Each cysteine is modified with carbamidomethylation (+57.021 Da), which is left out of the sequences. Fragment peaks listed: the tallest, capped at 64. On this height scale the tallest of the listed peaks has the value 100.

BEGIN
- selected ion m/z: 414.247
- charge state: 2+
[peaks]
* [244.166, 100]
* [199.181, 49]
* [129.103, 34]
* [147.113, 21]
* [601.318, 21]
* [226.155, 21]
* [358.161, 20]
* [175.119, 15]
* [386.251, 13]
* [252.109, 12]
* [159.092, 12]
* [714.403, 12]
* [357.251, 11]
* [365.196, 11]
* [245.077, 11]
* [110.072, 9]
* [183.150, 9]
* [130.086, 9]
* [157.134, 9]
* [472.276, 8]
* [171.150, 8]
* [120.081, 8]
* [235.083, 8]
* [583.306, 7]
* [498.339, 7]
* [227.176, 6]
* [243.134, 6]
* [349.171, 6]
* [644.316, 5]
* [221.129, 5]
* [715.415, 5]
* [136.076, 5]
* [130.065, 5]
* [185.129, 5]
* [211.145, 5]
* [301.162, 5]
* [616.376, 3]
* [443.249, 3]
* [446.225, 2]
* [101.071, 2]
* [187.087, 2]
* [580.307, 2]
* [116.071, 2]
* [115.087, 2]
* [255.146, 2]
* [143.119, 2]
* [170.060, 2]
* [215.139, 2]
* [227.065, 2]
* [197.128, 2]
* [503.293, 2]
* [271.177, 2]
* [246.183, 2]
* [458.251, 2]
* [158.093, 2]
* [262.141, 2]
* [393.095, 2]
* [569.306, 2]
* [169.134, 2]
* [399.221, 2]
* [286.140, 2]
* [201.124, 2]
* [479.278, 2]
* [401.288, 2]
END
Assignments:
y2+: 244.166
a2+: 199.181
y1-H2O+: 129.103
y1+: 147.113
y5+: 601.318
y2-H2O+: 226.155
internal LED: 358.161
y6+: 714.403
y3+: 357.251
internal ED: 245.077
internal LP-CO: 183.150
y1-NH3+: 130.086
y4+: 472.276
y5-H2O+: 583.306
b2+: 227.176
internal LE: 243.134
internal LP: 211.145
y5++: 301.162
internal LE-CO: 215.139
internal ED-H2O: 227.065
Assignment: LLEDLPK
Match confidence: 0.70
Next best: LLEDIPK (0.30)
The I/L forms fit the peaks equally well.

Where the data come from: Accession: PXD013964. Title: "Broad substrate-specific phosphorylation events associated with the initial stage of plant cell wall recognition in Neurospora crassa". The sample is from Neurospora crassa. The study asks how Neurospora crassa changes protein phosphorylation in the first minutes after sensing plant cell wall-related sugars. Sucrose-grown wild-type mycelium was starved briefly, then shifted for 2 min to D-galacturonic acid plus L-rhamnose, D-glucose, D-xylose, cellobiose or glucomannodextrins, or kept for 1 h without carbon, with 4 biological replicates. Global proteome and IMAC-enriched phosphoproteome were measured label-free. Digest: trypsin. MS instrument: Q Exactive.